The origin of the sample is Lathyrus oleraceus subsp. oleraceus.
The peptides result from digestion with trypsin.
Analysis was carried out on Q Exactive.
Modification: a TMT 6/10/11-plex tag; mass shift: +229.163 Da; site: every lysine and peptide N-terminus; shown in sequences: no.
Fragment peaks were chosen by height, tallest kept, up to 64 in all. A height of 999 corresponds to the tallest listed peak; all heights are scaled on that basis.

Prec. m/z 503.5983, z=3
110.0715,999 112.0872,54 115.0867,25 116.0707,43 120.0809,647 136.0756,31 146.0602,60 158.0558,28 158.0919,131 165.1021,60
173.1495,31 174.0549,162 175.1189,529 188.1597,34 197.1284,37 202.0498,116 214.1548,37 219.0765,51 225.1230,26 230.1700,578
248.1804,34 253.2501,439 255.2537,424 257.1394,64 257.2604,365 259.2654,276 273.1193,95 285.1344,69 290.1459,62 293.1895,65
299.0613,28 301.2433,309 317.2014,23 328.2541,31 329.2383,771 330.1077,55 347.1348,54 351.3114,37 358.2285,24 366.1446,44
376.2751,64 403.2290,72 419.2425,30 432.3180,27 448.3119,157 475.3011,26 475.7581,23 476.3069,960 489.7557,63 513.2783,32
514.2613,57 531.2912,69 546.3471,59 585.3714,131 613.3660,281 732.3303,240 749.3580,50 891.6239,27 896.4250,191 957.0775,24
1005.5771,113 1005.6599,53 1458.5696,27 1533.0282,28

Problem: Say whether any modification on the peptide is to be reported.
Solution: Yes. What should be reported: dioxidation on W5.

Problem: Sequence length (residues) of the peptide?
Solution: Number of residues: 9.

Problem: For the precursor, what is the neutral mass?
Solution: Evaluating 3 × (m/z − 1.00728) gives 1507.773 Da.

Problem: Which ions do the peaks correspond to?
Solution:
immonium H	110.0715
immonium R-NH3	112.0872
immonium F	120.0809
y1-NH3	158.0919
y1	175.1189
tag ion	230.1700
y4-H2O++	257.1394
y2-NH3	273.1193
FH internal	285.1344
y2	290.1459
a1	301.2433
b1	329.2383
W(diox)Q internal	347.1348
FW(diox) internal	366.1446
y3	403.2290
a2	448.3119
b2	476.3069
b5++	489.7557
y4-H2O	513.2783
y4-NH3	514.2613
y4	531.2912
a3	585.3714
b3	613.3660
y5-NH3	732.3303
y5	749.3580
y6	896.4250

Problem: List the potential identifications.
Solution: VFHFW(diox)QIDR
Confidence in the match: probable, 90%
Could also be: none found

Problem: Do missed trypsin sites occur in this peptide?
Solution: There are none.

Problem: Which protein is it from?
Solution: Oil body-associated protein 1A (KIW84_052913, A0A9D4WRN6, Pisum sativum), residues 143 to 151.

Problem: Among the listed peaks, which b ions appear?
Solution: b1, b2, b3 and b5.

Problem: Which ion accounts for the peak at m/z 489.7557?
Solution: For m/z 489.7557, the assignment is b5++: the first 5 residues (VFHFW), charge 2+.